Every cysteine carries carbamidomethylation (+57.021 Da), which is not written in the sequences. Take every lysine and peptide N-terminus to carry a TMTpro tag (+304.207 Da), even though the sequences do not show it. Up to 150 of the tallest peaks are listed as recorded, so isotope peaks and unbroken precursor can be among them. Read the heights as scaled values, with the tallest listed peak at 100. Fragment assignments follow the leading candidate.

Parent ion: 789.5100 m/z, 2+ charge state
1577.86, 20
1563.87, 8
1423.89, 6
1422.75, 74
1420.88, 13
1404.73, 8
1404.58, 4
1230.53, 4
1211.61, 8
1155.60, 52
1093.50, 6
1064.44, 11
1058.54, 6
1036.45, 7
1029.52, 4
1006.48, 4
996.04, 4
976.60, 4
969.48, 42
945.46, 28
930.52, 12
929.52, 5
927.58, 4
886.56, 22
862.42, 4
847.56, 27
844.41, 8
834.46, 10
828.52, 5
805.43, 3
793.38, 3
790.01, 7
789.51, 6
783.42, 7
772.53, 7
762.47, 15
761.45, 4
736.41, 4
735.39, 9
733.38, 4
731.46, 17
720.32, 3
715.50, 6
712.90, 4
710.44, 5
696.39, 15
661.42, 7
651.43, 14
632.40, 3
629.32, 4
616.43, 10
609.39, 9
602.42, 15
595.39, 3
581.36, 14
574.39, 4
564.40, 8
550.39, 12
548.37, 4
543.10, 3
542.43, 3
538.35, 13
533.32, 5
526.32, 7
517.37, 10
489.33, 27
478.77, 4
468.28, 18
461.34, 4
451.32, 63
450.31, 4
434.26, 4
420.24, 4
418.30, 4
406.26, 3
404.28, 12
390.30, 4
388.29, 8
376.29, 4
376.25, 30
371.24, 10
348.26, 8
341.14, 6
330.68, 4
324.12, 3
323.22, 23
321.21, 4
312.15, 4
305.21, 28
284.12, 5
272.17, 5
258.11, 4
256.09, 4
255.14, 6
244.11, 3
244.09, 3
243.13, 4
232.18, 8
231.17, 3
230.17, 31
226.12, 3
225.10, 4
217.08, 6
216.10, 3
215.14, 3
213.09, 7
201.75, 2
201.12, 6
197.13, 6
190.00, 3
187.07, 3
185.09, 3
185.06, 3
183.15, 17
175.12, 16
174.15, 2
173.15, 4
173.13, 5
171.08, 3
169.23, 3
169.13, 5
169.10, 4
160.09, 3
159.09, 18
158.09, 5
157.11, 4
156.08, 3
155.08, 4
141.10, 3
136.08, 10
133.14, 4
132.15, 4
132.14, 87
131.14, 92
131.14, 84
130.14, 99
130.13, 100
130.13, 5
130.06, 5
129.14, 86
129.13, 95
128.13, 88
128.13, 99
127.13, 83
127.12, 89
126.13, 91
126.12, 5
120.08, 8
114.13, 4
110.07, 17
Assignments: [(126.12, "reporter"), (126.13, "reporter"), (127.12, "reporter"), (127.13, "reporter"), (128.13, "reporter"), (128.13, "reporter"), (129.13, "reporter"), (129.14, "reporter"), (130.13, "reporter"), (130.13, "reporter"), (130.14, "reporter"), (131.14, "reporter"), (131.14, "reporter"), (132.14, "reporter"), (132.15, "reporter"), (133.14, "reporter"), (305.21, "intact tag"), (348.26, "a1"), (376.25, "b1"), (451.32, "y1"), (461.34, "a2"), (489.33, "b2"), (550.39, "y2"), (602.42, "b3"), (651.43, "y3"), (731.46, "b4"), (789.51, "prec 2+"), (790.01, "prec 2+ M+1"), (828.52, "b5"), (847.56, "y5"), (927.58, "b6"), (976.60, "y6")]
Likeliest peptide: AILEPVTVK
Certainty: 0.99
Alternatives: none in contention
Modified residues: only the fixed ones
Precursor error: +0.3 ppm
Intensity explained: 59%
Bond coverage: 8 of 8
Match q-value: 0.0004
Protein: Proto-oncogene c-Rel (Rel, P15307)
Position in protein: 252-260
Precursor neutral mass: 1577.005 Da

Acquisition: Biological source: Mus musculus. Sample conditions: material: chondrocytes; extract: total protein (unenriched); fraction: 01. The proteins had been digested by trypsin. These spectra were measured on Orbitrap Fusion Lumos.